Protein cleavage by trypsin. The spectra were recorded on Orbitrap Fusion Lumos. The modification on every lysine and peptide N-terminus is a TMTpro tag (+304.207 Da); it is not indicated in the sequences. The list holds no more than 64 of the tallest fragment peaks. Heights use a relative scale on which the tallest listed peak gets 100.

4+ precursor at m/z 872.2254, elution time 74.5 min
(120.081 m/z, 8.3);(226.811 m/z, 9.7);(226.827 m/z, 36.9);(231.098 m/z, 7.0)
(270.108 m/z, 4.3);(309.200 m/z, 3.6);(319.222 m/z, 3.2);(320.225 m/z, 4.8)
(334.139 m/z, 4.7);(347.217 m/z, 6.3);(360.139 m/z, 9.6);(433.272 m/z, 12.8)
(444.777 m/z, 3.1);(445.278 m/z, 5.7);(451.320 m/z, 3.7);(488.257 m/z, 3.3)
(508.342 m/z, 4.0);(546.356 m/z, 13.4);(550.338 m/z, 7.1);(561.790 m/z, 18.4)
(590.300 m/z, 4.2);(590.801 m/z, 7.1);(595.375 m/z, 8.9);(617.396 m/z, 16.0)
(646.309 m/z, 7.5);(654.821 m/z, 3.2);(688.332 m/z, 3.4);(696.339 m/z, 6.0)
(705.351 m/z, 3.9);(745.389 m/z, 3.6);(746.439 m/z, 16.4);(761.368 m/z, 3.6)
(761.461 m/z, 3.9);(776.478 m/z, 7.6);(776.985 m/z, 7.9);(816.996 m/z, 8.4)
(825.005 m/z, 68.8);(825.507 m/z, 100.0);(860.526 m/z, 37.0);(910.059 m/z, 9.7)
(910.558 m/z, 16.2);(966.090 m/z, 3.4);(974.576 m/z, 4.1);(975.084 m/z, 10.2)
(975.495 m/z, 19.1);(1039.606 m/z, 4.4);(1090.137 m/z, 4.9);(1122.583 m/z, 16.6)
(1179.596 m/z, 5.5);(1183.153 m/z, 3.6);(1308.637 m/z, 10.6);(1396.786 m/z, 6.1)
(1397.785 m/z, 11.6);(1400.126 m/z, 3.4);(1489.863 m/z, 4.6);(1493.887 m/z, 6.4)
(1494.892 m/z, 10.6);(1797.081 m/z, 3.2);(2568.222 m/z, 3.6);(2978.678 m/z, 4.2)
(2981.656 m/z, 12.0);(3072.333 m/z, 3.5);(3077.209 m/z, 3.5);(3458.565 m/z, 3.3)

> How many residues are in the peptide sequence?
Length: 27 residues.

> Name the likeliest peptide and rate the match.
#1 QLAEDNFGETEEVAPPTLRPVPPVSGK: 0.99

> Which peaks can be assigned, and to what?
{"y1+": 451.320, "y2+": 508.342, "y3+": 595.375, "y6++": 444.777, "y12++": 776.478, "y13++": 825.005, "y13+++": 550.338, "y14++": 860.526, "y15++": 910.059, "y16++": 974.576, "b1+": 433.272, "b2+": 546.356, "b3+": 617.396, "b4+": 746.439, "b6+": 975.495, "b7+": 1122.583, "b8+": 1179.596, "b9+": 1308.637, "internal ET": 231.098, "internal FGE": 334.139, "internal ETE": 360.139, "immonium F": 120.081, "y12++ iso1": 776.985, "y13++ iso1": 825.507, "y15++ iso1": 910.558}

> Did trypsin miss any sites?
No, none.

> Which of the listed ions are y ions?
y1, y2, y3, y6, y12, y13, y14, y15 and y16.